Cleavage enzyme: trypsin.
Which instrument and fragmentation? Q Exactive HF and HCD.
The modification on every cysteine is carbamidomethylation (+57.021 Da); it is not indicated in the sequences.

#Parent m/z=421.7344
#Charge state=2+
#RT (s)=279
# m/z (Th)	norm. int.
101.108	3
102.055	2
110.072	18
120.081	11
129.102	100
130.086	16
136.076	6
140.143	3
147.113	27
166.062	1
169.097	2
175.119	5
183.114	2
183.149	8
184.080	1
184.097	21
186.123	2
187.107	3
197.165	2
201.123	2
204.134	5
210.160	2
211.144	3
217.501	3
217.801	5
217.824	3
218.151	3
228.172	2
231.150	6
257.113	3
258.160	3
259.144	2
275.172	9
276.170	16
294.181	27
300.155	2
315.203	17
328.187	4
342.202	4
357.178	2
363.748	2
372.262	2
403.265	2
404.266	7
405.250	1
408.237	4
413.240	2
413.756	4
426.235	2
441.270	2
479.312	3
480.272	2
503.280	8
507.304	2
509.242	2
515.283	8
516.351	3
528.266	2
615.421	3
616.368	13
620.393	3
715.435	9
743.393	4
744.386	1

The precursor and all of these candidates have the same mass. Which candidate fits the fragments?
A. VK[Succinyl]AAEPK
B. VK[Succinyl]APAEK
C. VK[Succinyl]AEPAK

Answer: C

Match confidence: 0.99
Ion assignments: 101.108 (Imm-K), 102.055 (Imm-E), 129.102 (y1-H2O), 130.086 (y1-NH3), 147.113 (y1), 201.123 (y2-NH3), 218.151 (y2), 315.203 (y3), 328.187 (b2), 426.235 (y4-H2O), 515.283 (y5), 528.266 (b4), 743.393 (y6)
Another precursor seems to contribute: RPPGVLHCTTK/3 at m/z 422.56, with 408.237 (b4), 507.304 (b5), 509.242 (y4), 620.393 (b6)